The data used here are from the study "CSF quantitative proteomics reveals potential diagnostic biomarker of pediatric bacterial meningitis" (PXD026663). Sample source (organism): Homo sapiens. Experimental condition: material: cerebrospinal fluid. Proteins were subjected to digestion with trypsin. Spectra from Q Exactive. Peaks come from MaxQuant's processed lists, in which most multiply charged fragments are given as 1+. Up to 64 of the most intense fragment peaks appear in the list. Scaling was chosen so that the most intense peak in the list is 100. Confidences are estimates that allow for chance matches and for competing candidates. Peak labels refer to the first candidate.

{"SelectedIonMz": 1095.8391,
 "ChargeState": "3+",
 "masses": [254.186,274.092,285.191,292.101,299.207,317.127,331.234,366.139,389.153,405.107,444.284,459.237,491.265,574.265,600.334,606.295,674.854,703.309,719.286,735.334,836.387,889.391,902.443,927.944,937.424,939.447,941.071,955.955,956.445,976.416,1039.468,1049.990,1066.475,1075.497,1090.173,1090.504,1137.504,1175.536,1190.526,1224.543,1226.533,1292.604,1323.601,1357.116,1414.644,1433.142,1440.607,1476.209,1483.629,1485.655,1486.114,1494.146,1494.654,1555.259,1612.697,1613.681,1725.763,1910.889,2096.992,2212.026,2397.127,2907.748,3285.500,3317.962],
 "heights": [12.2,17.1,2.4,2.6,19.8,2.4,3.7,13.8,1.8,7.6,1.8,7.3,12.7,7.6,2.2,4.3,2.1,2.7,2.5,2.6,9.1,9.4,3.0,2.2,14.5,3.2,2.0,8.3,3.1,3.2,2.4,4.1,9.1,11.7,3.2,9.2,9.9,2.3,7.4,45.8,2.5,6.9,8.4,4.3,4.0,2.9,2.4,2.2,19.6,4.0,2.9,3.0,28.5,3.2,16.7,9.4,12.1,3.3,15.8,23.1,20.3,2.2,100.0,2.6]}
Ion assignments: 285.191 VGK internal, 299.207 b2, 331.234 y3, 405.107 C[Carbamidomethyl]DE internal, 459.237 b3, 491.265 y4, 574.265 b4, 606.295 y5, 703.309 b5, 735.334 y6, 836.387 y7, 889.391 b6, 937.424 y8, 955.955 y17^2, 976.416 b7, 1066.475 y9, 1075.497 b8, 1090.173 precursor-NH3^3, 1090.504 precursor-NH3^3+i, 1137.504 y10, 1224.543 y11, 1323.601 y12, 1414.644 b12-H2O, 1483.629 y13, 1485.655 y26-NH3^2, 1494.146 y26^2, 1612.697 y14, 1725.763 y15, 1910.889 y17, 2096.992 y19, 2397.127 y22, 3285.500 precursor
Call: [Carbamidomethyl]-LKC[Carbamidomethyl]DEWSVNSVGKIEC[Carbamidomethyl]VSAETTEDC[Carbamidomethyl]IAK
Confidence: 45%
Runners-up: LK[Carbamidomethyl]C[Carbamidomethyl]DEWSVNSVGKIEC[Carbamidomethyl]VSAETTEDC[Carbamidomethyl]IAK (25%); another sequence or form (30%)
Measured neutral mass: 3284.495 Da